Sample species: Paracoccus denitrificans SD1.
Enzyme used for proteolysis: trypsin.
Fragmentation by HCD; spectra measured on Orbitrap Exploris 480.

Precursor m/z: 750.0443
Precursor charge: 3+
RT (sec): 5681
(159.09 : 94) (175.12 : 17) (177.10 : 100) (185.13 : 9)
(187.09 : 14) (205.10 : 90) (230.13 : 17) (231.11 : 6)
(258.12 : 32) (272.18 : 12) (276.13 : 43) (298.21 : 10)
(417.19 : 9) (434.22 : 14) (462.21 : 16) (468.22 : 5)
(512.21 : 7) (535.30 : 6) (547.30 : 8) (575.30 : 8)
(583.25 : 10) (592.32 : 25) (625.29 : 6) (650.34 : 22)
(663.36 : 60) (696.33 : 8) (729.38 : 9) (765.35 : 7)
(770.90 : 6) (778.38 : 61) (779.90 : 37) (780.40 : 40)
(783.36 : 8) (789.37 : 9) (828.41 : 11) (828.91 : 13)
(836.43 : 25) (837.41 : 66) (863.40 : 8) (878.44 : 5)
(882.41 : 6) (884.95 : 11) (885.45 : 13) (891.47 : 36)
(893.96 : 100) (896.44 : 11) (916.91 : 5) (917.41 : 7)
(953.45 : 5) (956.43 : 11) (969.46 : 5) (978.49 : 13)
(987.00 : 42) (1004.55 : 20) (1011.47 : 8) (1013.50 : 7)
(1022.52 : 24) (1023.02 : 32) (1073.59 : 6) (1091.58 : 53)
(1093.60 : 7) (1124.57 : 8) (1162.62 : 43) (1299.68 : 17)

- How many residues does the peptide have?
  21 residues in total.

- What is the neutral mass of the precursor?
  Taking the proton mass 1.00728 off the m/z and then multiplying by 3 gives 2247.111 Da.

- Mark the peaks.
  y1 at 175.12, y4 at 535.30, y5 at 592.32, y6 at 663.36, y7 at 778.38, y8 at 891.47, y9 at 1004.55, y10 at 1091.58, y11 at 1162.62, y12 at 1299.68, y12²⁺ at 650.34, y14²⁺ at 729.38, y15²⁺ at 779.90, y16²⁺ at 837.41, y17²⁺ at 893.96, y18²⁺ at 987.00, y19²⁺ at 1022.52, b2 at 205.10, b3 at 276.13, b4 at 462.21, b5 at 575.30, b16²⁺ at 828.91, y15-H2O²⁺ at 770.90, y16-H2O²⁺ at 828.41, y17-H2O²⁺ at 884.95, y17-NH3²⁺ at 885.45, y18-NH3²⁺ at 978.49, y19-H2O²⁺ at 1013.50, b2-H2O at 187.09, b3-H2O at 258.12, a2 at 177.10, a4 at 434.22, a5 at 547.30, imm. W at 159.09, y15²⁺ M+1 at 780.40, y19²⁺ M+1 at 1023.02

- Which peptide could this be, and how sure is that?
  GFAWLDTGTHASLLDAGNFVR (0.99)

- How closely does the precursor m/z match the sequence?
  The mass error is +1.7 ppm, as the calculated m/z is 750.0430.

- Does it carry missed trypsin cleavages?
  Zero.

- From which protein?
  Glucose-1-phosphate thymidylyltransferase (Pden_2119, A1B3W7), residues 228 to 248.